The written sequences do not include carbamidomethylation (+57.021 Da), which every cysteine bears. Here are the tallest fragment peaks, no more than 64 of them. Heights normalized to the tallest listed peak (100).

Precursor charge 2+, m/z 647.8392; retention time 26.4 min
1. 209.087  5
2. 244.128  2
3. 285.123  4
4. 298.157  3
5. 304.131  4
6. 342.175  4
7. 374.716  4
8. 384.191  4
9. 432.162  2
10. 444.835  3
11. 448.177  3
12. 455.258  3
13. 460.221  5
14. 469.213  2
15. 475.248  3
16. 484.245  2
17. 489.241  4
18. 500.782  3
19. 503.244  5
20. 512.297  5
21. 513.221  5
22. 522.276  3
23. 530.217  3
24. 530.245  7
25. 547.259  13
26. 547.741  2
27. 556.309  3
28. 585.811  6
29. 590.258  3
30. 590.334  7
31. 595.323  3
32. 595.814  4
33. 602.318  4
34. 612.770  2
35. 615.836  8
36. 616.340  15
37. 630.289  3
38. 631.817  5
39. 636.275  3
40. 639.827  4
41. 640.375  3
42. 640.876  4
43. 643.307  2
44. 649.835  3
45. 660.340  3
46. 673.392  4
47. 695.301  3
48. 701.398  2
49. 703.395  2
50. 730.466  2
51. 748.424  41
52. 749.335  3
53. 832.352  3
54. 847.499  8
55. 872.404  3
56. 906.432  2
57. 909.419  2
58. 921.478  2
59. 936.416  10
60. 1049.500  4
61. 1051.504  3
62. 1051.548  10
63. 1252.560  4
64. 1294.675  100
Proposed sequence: DKGM[+15.9949]VPYEIVK
Estimated confidence: secure, 99%
Mass error: -0.0 ppm
Backbone bonds with an ion: 6 of 10
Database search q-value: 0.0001
Protein: Chaperone protein DnaK (dnaK, P20442)
Residues: 85-95
Protein's organism: Caulobacter vibrioides
Identified fragments: precursor at 1294.675 | y6 at 748.424 | b5 at 547.259 | y9 at 1051.548 | b8 at 936.416 | y7 at 847.499 | y10^2+ at 590.334 | y6^2+ at 374.716 | b9 at 1049.500 | GM[+15.9949]V internal at 304.131 | b4-CH4SO at 384.191 | PYEIV internal at 602.318 | b4 at 448.177 | b2 at 244.128

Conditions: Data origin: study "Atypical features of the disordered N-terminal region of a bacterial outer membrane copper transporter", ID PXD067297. This one is from Caulobacter vibrioides NA1000. Digestion of the proteins employed trypsin. The instrument in this experiment was timsTOF Pro.